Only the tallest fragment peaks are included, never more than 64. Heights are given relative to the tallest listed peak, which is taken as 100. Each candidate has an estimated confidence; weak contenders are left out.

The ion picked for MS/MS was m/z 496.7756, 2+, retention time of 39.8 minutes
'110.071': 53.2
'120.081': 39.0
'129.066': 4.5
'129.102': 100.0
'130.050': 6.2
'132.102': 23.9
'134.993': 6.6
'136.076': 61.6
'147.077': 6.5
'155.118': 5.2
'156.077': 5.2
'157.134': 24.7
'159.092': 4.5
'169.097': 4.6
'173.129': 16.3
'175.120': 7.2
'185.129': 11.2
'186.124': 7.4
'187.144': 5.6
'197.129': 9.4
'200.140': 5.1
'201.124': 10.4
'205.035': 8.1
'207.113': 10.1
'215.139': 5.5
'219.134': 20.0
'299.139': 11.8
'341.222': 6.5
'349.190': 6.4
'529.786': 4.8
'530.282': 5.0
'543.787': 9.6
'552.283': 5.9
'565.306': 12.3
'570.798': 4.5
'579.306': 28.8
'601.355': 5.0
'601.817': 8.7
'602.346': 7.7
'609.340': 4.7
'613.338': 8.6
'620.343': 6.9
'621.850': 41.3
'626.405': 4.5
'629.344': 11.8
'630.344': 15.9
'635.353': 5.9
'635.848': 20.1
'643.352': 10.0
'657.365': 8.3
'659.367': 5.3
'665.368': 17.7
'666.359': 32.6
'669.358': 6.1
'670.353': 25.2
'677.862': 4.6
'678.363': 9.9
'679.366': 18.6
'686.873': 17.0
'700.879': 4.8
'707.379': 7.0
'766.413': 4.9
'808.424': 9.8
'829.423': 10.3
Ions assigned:
349.190  y3 +KAM
620.343  y6 +GTI
707.379  y7 +S
808.424  y8 +T
185.129  b2 +AL
157.134  a2
Proposed peptide: ALTSGTIKAM
Reliability: 0.90
Mods: none
Precursor mass error: -0.6 ppm
Matched intensity: 7%
Source protein: Elongin-C (ELOC, Q15369)

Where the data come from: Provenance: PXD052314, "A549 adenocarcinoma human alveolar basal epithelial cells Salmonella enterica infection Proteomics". Organisms in this study: Escherichia coli and Homo sapiens. Was there a digestion step? No, the peptides were measured without protease treatment. Instrument: Orbitrap Exploris 480 (fragmentation by HCD).